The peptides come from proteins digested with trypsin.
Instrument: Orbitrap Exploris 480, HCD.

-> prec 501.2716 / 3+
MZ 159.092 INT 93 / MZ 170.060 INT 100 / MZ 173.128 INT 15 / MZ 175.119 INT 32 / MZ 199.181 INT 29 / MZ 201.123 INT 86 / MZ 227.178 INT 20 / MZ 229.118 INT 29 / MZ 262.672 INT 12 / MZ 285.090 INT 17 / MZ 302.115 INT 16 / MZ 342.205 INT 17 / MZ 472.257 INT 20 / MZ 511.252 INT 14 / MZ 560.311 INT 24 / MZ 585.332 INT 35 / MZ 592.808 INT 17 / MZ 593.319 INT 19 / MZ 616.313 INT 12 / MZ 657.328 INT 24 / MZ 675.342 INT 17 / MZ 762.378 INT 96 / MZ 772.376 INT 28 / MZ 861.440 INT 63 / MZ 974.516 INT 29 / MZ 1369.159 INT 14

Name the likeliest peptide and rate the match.
WDILLVSDEKQR
Confidence in the match: 99%

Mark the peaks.
imm(W) (159.092) | y_1 (175.119) | DI-CO internal (201.123) | DI internal (229.118) | b_2 (302.115) | DIL internal (342.205) | y_4 (560.311) | y_5-H2O (657.328) | y_5 (675.342) | y_6 (762.378) | y_7 (861.440) | y_8 (974.516)

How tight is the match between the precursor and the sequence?
Compared with the calculated m/z (501.2718), the error amounts to -0.4 ppm.

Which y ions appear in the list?
y1, y4, y5, y6, y7 and y8.